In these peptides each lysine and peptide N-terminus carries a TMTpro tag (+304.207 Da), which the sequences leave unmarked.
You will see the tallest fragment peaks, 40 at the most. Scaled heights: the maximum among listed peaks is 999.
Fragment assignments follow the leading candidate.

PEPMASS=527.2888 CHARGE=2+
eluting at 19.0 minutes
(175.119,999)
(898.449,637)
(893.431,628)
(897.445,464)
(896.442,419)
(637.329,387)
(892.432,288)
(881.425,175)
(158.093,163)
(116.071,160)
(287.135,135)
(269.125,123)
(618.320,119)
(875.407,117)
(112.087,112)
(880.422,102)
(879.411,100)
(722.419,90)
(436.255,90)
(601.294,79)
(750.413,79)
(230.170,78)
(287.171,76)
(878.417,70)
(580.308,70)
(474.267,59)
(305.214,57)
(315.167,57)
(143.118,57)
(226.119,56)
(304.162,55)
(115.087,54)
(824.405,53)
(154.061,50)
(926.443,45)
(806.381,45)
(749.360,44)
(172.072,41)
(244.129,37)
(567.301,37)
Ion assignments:
| m/z | ion |
|---|---|
| 112.087 | immonium R-NH3 |
| 158.093 | y1-NH3 |
| 175.119 | y1 |
| 287.135 | y2-NH3 |
| 304.162 | y2 |
| 305.214 | whole tag |
| 315.167 | internal GSGI |
| 436.255 | b1 |
| 474.267 | y4 |
| 580.308 | b3 |
| 601.294 | y6-NH3 |
| 618.320 | y6 |
| 637.329 | b4 |
| 722.419 | a5 |
| 750.413 | b5 |
Candidate: MGSGIER
Assignment confidence: 0.99
Mods: only the fixed ones; Elemental formula: C37[13C]7H77N11[15N]2O14S; Calculated monoisotopic mass: 1052.5609 Da; Mass error: +2.0 ppm; Source protein: Heterogeneous nuclear ribonucleoprotein M (HNRNPM, P52272); Position in protein: 450-456; Order not fixed by the main ion series: G2-S3

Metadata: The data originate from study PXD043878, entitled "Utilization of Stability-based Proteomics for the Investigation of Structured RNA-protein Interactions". The sample was prepared from Homo sapiens. Sample conditions: strain: LNCaP; material: nuclear lysate. The proteins had been digested by trypsin. How were the spectra acquired? On Orbitrap Exploris 480, using HCD.